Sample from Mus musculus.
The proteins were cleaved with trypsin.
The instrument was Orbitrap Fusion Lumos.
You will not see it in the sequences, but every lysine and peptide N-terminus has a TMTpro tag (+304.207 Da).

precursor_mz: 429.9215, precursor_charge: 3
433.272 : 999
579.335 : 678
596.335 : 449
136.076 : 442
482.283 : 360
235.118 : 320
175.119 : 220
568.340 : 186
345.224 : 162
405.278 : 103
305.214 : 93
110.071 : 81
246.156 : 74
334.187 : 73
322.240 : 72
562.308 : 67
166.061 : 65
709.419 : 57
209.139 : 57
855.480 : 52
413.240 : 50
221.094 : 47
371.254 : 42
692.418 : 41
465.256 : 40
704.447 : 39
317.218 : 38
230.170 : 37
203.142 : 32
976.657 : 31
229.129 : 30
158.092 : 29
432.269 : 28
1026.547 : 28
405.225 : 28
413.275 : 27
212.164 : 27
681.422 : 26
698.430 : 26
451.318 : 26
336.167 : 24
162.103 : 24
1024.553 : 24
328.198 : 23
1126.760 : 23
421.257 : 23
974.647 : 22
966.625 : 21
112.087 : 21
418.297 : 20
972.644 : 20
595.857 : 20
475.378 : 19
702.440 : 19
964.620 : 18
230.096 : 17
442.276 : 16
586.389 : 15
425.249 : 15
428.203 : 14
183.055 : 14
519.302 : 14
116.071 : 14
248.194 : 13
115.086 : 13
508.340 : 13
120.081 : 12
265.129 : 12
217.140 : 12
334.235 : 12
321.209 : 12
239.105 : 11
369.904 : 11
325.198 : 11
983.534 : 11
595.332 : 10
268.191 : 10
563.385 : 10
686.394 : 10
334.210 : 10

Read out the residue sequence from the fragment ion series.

The precursor is at m/z 429.9215, its charge is 3+, and its neutral mass is 1286.743 Da.

From a start of water plus a proton (19.018), the y ions read from the C-terminal end:
y1 175.119: +156.101 = R
y2 246.156: +71.037 = A
y3 345.224: +99.068 = V
y4 482.283: +137.059 = H
y5 579.335: +97.052 = P
y6 692.418: +113.083 = L/I
y7 855.480: +163.062 = Y
Whole peptide (MH+) minus the last y ion: 432.27 = Q with the terminal +304.21

b series, read from the N-terminus, starting from a proton (1.007):
b1 433.272: +432.265 = Q with the terminal +304.21
b2 596.335: +163.063 = Y
b3 709.419: +113.084 = L/I

Peptide: QYLPHVAR | calculated mass: 1286.742 Da. Telling L from I takes more than these masses.

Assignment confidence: secure, 99%
Assigned peaks: immonium H (110.07); immonium R-NH3 (112.09); immonium Y (136.08); y1-NH3 (158.09); y1 (175.12); y2-NH3 (229.13); int(PH) (235.12); y2 (246.16); whole tag (305.21); y3-NH3 (328.20); int(PHV) (334.19); y3 (345.22); int(PHVA) (405.23); a1 (405.28); b1 (433.27); y4-NH3 (465.26); y4 (482.28); y5-NH3 (562.31); a2 (568.34); y5 (579.34); b2 (596.34); a3 (681.42); y6 (692.42); b3 (709.42); y7 (855.48)